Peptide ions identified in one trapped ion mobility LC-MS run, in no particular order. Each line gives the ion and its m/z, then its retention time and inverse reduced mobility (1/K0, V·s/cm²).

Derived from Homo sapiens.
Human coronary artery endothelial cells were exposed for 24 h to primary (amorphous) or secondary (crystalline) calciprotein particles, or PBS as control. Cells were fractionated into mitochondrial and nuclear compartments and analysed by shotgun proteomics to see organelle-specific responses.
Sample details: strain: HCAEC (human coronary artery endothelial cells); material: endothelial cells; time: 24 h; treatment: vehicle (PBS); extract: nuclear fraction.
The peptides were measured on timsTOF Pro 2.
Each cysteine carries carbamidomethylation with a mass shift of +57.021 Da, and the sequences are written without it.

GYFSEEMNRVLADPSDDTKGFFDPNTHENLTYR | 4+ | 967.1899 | 42.5 min | 1.042
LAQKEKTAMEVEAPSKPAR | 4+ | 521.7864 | 9.6 min | 0.861
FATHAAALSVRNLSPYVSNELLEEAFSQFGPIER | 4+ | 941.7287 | 51.0 min | 0.937
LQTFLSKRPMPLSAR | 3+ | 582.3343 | 23.3 min | 0.861
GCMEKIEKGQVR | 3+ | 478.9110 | 8.7 min | 0.811
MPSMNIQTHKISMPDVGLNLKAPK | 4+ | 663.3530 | 35.5 min | 0.950
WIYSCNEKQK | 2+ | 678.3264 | 10.4 min | 0.986
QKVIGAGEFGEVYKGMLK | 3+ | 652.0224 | 30.6 min | 0.946
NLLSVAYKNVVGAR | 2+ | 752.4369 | 33.1 min | 1.065
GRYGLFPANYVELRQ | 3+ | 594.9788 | 34.6 min | 0.806
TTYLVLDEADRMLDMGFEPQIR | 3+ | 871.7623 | 50.9 min | 1.098
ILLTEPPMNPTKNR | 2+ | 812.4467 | 24.0 min | 1.063
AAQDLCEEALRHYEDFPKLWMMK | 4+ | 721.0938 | 44.6 min | 0.942
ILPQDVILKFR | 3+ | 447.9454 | 39.2 min | 0.791
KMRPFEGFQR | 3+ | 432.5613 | 12.4 min | 0.762
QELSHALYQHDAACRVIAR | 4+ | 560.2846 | 16.7 min | 0.807
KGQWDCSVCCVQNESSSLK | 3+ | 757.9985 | 20.7 min | 0.905
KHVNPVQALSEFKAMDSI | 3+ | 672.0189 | 37.7 min | 0.854
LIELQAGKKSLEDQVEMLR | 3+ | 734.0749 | 33.4 min | 1.008
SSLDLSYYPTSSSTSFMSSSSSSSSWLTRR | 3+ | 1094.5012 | 42.1 min | 1.103
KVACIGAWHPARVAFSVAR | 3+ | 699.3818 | 25.5 min | 0.915
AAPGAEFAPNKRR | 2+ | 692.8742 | 8.2 min | 0.979
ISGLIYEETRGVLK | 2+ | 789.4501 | 30.6 min | 1.078
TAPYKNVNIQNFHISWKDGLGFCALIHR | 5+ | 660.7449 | 42.9 min | 0.916
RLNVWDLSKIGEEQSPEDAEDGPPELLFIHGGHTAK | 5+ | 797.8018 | 43.3 min | 1.001
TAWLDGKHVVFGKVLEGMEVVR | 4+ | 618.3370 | 41.7 min | 0.936
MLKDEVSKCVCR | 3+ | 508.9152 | 11.2 min | 0.811
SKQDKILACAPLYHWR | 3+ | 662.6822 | 23.6 min | 0.965
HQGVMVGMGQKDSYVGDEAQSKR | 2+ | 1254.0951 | 13.1 min | 1.295
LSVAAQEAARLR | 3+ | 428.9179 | 16.0 min | 0.761
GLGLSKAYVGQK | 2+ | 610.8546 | 14.4 min | 0.985
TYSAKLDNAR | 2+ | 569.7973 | 8.2 min | 0.925
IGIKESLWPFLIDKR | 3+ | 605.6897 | 42.2 min | 0.873
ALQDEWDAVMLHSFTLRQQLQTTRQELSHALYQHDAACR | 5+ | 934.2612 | 47.3 min | 1.073
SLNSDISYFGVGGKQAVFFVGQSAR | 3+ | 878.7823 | 43.8 min | 1.123
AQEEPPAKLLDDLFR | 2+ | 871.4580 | 44.6 min | 1.103
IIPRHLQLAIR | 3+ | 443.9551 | 20.6 min | 0.834
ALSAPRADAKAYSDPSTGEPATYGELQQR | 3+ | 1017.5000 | 22.5 min | 1.027
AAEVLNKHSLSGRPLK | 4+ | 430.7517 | 10.8 min | 0.775
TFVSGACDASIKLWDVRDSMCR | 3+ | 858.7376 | 37.3 min | 1.043
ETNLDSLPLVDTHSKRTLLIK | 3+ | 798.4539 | 32.5 min | 1.024
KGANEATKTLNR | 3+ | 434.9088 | 6.8 min | 0.759
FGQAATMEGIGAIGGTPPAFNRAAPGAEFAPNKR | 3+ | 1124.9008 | 37.7 min | 1.156
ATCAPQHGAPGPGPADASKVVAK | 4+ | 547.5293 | 12.3 min | 0.883
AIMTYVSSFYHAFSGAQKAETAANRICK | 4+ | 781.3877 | 41.2 min | 1.008
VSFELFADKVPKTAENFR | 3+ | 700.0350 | 36.3 min | 0.975
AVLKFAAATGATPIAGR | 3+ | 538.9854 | 26.4 min | 0.929
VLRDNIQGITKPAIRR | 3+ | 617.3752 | 15.6 min | 0.908
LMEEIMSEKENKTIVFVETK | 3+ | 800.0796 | 33.2 min | 0.986
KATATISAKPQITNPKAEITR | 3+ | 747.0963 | 14.7 min | 1.010
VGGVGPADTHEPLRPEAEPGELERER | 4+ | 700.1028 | 20.1 min | 0.959
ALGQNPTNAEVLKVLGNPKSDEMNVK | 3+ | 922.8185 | 32.5 min | 1.040
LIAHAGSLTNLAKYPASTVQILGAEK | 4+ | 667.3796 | 39.1 min | 0.939
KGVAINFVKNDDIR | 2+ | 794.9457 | 19.1 min | 1.038
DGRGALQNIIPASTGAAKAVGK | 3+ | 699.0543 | 26.6 min | 0.997
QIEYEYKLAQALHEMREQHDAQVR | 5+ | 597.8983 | 31.3 min | 0.882
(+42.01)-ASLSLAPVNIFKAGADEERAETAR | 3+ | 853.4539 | 45.1 min | 1.113
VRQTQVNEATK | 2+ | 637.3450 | 6.9 min | 0.920
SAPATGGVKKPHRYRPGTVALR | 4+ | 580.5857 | 8.9 min | 0.868
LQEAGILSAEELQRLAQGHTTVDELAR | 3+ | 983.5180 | 42.6 min | 1.128
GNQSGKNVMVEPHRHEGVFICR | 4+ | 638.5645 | 12.8 min | 0.897
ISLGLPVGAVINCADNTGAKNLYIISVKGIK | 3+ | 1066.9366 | 48.4 min | 1.278
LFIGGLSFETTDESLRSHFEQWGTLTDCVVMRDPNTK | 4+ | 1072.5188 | 49.8 min | 1.217
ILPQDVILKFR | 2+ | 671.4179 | 39.3 min | 1.017
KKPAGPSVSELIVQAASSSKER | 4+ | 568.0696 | 23.6 min | 0.904
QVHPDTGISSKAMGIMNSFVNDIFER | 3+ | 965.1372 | 50.5 min | 1.025
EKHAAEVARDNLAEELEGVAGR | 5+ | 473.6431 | 26.9 min | 0.822
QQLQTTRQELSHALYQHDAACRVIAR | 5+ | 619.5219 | 22.7 min | 0.847
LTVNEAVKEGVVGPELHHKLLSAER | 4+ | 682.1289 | 27.6 min | 0.938